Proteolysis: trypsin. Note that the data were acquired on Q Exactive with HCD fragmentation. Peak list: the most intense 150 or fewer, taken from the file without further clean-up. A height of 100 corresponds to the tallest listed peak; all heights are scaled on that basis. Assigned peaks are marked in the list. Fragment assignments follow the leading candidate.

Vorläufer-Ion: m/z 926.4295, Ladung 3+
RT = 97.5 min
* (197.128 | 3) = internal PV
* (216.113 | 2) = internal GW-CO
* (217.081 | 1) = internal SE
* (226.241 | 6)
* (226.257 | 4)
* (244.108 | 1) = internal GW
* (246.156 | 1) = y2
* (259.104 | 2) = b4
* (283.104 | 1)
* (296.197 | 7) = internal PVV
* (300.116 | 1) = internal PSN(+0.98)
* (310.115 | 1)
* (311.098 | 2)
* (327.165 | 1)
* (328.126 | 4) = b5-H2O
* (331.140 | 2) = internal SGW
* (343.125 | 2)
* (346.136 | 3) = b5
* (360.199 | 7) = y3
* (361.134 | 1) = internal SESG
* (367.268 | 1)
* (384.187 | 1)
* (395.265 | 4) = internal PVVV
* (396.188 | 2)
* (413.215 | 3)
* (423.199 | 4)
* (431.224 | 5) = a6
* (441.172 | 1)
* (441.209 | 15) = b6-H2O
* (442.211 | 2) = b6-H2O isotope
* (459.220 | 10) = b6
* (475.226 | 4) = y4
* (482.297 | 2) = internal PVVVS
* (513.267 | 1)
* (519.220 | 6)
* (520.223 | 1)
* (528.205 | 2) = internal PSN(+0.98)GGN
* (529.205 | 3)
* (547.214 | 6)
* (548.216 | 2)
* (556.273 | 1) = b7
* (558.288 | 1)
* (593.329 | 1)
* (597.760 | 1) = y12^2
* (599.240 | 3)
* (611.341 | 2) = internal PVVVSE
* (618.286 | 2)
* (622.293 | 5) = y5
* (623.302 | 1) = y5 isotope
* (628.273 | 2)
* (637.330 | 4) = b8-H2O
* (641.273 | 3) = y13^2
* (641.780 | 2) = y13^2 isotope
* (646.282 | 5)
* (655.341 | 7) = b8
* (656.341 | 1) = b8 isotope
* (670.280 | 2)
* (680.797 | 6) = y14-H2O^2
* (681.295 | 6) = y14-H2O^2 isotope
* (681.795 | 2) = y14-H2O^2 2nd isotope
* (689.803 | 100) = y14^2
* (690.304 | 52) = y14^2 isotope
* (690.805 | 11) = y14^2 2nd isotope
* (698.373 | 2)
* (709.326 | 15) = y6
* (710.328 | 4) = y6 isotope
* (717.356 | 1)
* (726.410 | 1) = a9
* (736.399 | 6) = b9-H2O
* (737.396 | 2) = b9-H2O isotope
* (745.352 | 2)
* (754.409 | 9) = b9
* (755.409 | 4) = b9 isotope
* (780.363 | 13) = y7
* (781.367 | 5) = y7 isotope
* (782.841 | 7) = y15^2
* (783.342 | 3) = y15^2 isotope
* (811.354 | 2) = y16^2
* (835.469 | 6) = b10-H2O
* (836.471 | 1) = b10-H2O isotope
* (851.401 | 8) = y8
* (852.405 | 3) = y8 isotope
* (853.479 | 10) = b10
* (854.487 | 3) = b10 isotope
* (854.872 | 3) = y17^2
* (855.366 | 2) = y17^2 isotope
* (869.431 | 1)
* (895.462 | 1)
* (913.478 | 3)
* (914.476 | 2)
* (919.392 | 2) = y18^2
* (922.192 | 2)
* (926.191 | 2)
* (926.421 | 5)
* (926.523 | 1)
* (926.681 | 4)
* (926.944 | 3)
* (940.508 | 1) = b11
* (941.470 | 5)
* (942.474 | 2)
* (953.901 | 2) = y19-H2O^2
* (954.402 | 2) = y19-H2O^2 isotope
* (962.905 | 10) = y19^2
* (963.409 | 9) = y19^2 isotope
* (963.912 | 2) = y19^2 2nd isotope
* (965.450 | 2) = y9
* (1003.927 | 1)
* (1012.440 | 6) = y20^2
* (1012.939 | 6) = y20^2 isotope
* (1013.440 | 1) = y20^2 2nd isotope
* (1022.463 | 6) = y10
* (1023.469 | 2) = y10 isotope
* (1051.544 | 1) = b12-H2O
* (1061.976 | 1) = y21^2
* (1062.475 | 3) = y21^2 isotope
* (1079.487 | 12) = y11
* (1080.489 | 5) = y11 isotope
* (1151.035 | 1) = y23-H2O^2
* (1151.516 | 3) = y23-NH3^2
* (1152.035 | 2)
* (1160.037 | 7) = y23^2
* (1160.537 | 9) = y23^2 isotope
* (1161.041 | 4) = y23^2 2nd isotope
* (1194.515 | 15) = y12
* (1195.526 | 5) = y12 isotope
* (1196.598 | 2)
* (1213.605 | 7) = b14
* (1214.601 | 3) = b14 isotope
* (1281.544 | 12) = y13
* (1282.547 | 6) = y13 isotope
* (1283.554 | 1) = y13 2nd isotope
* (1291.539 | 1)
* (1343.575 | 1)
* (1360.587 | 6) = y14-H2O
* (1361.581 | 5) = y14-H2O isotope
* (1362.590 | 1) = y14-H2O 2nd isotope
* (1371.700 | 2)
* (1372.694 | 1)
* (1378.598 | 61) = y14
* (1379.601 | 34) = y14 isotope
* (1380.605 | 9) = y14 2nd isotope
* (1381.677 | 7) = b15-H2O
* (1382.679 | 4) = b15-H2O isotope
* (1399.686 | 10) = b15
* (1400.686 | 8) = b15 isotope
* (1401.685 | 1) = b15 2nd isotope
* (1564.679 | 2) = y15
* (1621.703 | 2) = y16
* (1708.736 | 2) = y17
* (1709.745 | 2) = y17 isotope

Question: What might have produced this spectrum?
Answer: SGGGSLPVVVSESGWPSN(+0.98)GGNAASFDNAR
Est. probability: 99%

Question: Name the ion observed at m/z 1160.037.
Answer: The signal at m/z 1160.037 is annotated y23^2: the last 23 residues (PVVVSESGWPSNGGNAASFDNAR), charge 2+.

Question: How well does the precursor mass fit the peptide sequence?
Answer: Theory gives m/z 926.4302; the error is then -0.8 ppm.

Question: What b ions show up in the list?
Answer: b4, b5, b6, b7, b8, b9, b10, b11, b14 and b15.